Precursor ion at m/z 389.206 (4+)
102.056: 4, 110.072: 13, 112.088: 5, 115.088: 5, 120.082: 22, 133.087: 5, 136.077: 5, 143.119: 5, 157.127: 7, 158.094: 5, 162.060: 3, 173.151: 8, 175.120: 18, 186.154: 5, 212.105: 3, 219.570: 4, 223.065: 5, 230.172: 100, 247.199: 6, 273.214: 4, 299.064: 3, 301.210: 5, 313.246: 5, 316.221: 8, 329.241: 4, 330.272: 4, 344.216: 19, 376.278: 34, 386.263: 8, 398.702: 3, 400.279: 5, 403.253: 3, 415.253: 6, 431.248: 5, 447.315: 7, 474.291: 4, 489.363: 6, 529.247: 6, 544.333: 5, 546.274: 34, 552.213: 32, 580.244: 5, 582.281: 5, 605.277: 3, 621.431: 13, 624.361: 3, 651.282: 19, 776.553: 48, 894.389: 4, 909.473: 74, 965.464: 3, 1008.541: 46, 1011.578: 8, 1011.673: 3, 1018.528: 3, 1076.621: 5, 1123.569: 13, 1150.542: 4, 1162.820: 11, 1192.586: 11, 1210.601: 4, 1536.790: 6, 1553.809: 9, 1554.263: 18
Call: unidentified
Observed mass: 1552.795 Da

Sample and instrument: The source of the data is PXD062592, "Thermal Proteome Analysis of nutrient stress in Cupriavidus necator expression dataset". The sample was prepared from Cupriavidus necator H16. Recorded for this sample: strain: H16; material: cells. Cleavage enzyme: trypsin. The instrument was Q Exactive. Note that fragments of known charge are reported as if singly charged.